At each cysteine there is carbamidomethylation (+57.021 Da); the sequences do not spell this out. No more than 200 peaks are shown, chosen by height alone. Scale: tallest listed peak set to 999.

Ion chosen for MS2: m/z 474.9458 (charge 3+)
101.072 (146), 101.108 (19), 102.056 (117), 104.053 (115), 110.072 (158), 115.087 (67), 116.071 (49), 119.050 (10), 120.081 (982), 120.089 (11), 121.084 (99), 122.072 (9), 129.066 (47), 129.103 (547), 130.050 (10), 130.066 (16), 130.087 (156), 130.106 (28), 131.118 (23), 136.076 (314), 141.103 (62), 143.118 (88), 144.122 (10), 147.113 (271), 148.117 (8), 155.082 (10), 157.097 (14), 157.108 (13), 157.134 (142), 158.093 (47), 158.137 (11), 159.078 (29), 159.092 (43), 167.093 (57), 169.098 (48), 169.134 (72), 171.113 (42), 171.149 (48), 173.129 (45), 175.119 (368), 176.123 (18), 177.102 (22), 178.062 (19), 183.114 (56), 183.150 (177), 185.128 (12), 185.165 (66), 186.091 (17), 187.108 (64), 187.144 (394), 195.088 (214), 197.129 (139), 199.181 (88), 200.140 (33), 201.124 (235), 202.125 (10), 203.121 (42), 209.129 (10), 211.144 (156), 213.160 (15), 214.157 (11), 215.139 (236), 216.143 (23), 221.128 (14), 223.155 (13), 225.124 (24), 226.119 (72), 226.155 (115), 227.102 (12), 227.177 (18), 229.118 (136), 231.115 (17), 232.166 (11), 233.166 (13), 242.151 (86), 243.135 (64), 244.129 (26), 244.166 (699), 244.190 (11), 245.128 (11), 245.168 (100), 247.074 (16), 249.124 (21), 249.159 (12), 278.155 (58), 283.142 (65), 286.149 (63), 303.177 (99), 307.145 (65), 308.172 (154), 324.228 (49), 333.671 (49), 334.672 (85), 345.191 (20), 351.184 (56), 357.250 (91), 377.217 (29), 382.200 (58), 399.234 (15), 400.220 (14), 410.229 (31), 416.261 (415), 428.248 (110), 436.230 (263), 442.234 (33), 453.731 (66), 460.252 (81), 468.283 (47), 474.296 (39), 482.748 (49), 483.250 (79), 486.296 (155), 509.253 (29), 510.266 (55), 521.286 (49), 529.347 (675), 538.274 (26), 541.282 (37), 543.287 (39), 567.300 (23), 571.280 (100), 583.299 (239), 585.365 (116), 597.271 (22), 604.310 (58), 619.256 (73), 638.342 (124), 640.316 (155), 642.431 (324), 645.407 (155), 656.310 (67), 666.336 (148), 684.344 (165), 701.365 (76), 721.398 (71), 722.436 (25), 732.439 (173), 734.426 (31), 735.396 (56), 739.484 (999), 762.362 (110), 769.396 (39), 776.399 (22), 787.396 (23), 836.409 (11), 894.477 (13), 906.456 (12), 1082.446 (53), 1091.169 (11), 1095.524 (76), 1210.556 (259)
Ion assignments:
* 739.484 = y6
* 120.081 = imm. F
* 529.347 = y4
* 416.261 = y3
* 175.119 = y1
* 642.431 = y5
* 436.230 = b4
* 583.299 = b5
* 195.088 = b2
* 684.344 = b6
* 110.072 = imm. H
* 308.172 = b3
* 666.336 = b6-H2O
* 101.072 = imm. Q
* 303.177 = y2
* 121.084 = imm. F 13C
* 286.149 = y2-NH3
* 382.200 = b7-H2O++
* 167.093 = a2
* 333.671 = b6-H2O++
* 324.228 = int. PLL
* 158.093 = y1-NH3
* 176.123 = y1 13C
* 399.234 = y3-NH3
* 894.477 = b8
* 157.108 = y1-H2O
Sequence: GHLQFTPLLLQR
How sure: very strong, 99%
PTMs: none
Chemical formula: C66H107N19O16
Calculated monoisotopic mass: 1421.8143 Da
Mass error: +0.9 ppm
Intensity explained: 39%
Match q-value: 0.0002
Protein's organism: Trypanosoma brucei
Observed mass: 1421.816 Da
Order not shown by the fragments: G1-H2

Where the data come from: Sample organism: Trypanosoma brucei. Sample details: material: cells; time: bloodstream form. Proteins were proteolysed with trypsin. Instrument | Q Exactive. These are deconvoluted peaks, so an ion of higher charge, the precursor included, can appear at its 1+ m/z.